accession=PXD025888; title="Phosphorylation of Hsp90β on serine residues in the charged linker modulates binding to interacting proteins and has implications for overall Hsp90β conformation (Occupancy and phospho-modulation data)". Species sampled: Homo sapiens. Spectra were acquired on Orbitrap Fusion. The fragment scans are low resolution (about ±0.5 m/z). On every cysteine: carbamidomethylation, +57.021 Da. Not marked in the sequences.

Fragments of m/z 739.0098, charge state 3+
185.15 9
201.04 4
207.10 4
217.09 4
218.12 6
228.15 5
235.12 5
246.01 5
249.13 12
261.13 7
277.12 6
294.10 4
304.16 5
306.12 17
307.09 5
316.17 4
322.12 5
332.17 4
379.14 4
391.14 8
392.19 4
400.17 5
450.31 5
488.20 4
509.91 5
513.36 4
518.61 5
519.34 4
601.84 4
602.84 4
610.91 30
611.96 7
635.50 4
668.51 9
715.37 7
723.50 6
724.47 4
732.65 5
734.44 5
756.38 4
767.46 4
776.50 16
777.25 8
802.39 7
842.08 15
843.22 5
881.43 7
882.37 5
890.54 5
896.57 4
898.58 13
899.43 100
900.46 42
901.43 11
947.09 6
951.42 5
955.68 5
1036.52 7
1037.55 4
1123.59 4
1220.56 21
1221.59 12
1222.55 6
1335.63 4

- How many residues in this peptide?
  Residue count: 20.

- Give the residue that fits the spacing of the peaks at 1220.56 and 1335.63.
  The match is aspartate (D): gap 115.07, residue mass 115.03.

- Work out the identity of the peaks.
  185.15 is y(1) +R[+10.0083]; 400.17 is y(3) +NT; 513.36 is y(4) +L; 715.37 is y(6) +MA; 802.39 is y(7) +S; 899.43 is y(8) +P; 450.31 is y(8)^2; 1036.52 is y(9) +H; 1123.59 is y(10) +S; 1220.56 is y(11) +P; 610.91 is y(11)^2; 1335.63 is y(12) +D; 668.51 is y(12)^2; 776.50 is y(14)^2 +SE; 842.08 is y(15)^2 +M; 306.12 is b(3) +AAY; 881.43 is y(8)-H2O; 900.46 is y(8) isotope; 1037.55 is y(9) isotope; 1221.59 is y(11) isotope

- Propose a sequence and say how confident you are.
  AAYLNMSEDPSHPSMALNTR[+10.0083]
Probability: 0.98
Alternatives: none found

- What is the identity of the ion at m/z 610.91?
  m/z: 610.91 | Ion: y(11)^2 | Description: the last 11 residues (PSHPSMALNTR), charge 2+

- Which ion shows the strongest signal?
  The peak at m/z 899.43 is y(8): the last 8 residues (PSMALNTR), charge 1+.

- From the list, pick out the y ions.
  y1, y3, y4, y6, y7, y8, y9, y10, y11, y12, y14 and y15.